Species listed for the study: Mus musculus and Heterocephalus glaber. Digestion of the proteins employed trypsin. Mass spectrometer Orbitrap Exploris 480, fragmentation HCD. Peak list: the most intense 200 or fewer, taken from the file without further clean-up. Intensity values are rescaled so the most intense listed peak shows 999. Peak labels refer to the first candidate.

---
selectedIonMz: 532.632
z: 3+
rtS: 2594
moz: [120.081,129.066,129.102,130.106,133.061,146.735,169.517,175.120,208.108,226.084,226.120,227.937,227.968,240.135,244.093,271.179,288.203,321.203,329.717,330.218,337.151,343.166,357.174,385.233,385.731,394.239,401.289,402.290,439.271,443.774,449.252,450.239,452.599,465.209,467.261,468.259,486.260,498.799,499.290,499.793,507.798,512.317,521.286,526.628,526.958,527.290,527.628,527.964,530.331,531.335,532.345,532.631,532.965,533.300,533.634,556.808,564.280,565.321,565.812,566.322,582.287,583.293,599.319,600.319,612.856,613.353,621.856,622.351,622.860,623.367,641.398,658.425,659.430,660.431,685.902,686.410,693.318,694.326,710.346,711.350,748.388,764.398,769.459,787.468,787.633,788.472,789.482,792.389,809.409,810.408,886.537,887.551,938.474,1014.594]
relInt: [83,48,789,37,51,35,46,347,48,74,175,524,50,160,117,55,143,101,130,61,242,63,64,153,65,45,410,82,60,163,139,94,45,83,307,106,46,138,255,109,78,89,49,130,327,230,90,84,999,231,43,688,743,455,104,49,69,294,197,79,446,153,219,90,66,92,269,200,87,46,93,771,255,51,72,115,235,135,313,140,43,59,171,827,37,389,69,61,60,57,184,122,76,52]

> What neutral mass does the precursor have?
Computed: 1594.874 Da. Method: (m/z − 1.00728) × 3.

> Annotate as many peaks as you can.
[(175.120, "y1"), (288.203, "y2"), (401.289, "y3"), (530.331, "y4"), (658.425, "y5"), (329.717, "y5++"), (787.468, "y6"), (394.239, "y6++"), (886.537, "y7"), (443.774, "y7++"), (1014.594, "y8"), (507.798, "y8++"), (565.321, "y9++"), (621.856, "y10++"), (685.902, "y11++"), (226.084, "b2"), (467.261, "b4"), (582.287, "b5"), (710.346, "b6"), (809.409, "b7"), (938.474, "b8"), (271.179, "y2-NH3"), (512.317, "y4-H2O"), (641.398, "y5-NH3"), (321.203, "y5-NH3++"), (769.459, "y6-H2O"), (385.233, "y6-H2O++"), (498.799, "y8-H2O++"), (499.290, "y8-NH3++"), (556.808, "y9-NH3++"), (612.856, "y10-H2O++"), (613.353, "y10-NH3++"), (337.151, "b3-NH3"), (449.252, "b4-H2O"), (450.239, "b4-NH3"), (564.280, "b5-H2O"), (693.318, "b6-NH3"), (792.389, "b7-NH3"), (526.628, "p-H2O+++"), (526.958, "p-NH3+++"), (532.631, "p+++"), (244.093, "internal-DQ"), (486.260, "internal-VEKE"), (330.218, "y5++ M+1"), (385.731, "y6-H2O++ M+1"), (402.290, "y3 M+1"), (468.259, "b4 M+1"), (499.793, "y8-NH3++ M+1"), (527.290, "p-NH3+++ M+1"), (527.628, "p-NH3+++ M+2"), (527.964, "p-NH3+++ M+3"), (531.335, "y4 M+1"), (532.965, "p+++ M+1"), (533.300, "p+++ M+2"), (533.634, "p+++ M+3"), (583.293, "b5 M+1"), (659.430, "y5 M+1"), (660.431, "y5 M+2"), (694.326, "b6-NH3 M+1"), (711.350, "b6 M+1"), (788.472, "y6 M+1"), (789.482, "y6 M+2"), (810.408, "b7 M+1")]

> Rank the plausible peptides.
* [Gln->pyro-Glu]-QNKLDQVEKELLR (prob. 0.99)

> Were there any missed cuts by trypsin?
The number of missed sites is 2: after K3 and K9.

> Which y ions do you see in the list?
y1, y2, y3, y4, y5, y6, y7, y8, y9, y10 and y11.

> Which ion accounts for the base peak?
The annotation at m/z 530.331 is y4, which stands for the last 4 residues (ELLR), charge 1+.

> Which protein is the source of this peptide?
ATP synthase peripheral stalk subunit OSCP, mitochondrial (ATP5O, A0A0P6JFJ8, Heterocephalus glaber), residues 52 to 64; it is shared, with other genes numbering 1.